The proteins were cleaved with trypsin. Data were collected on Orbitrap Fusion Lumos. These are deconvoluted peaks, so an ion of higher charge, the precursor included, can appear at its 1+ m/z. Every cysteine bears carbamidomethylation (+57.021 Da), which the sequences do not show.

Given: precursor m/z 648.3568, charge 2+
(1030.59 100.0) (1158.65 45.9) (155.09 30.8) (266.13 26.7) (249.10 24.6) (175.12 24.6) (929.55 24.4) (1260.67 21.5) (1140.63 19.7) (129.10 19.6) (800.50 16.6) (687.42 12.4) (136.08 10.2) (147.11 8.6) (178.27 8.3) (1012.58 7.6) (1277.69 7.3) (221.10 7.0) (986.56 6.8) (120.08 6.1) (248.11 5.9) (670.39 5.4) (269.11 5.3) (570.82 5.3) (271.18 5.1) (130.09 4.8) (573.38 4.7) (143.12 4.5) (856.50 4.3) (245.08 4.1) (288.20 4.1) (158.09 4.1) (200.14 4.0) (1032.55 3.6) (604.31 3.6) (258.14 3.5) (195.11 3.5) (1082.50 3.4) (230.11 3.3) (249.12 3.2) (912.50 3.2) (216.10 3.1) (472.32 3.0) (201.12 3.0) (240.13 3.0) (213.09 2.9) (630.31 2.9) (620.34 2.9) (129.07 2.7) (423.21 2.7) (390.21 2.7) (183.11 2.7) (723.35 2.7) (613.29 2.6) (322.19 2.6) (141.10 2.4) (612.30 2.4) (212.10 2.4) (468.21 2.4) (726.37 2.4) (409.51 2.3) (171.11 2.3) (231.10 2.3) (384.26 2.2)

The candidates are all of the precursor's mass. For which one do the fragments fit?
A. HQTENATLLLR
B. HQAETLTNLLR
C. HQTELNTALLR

Option C, HQTELNTALLR. Matched b and y ions by option: 7 for A, 5 for B and 11 for C.

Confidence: 0.99
Fragment matches: 1030.59 -> y9; 1158.65 -> y10; 266.13 -> b2; 249.10 -> b2-NH3; 175.12 -> y1; 929.55 -> y8; 1140.63 -> y10-H2O; 800.50 -> y7; 687.42 -> y6; 1012.58 -> y9-H2O; 248.11 -> b2-H2O; 670.39 -> y6-NH3; 570.82 -> y10-H2O^2+; 271.18 -> y2-NH3; 573.38 -> y5; 288.20 -> y2; 158.09 -> y1-NH3; 230.11 -> internal QT; 912.50 -> y8-NH3; 216.10 -> internal NT; 472.32 -> y4; 213.09 -> internal TE-H2O; 723.35 -> b6; 212.10 -> internal QT-H2O; 231.10 -> internal TE; 384.26 -> y3-NH3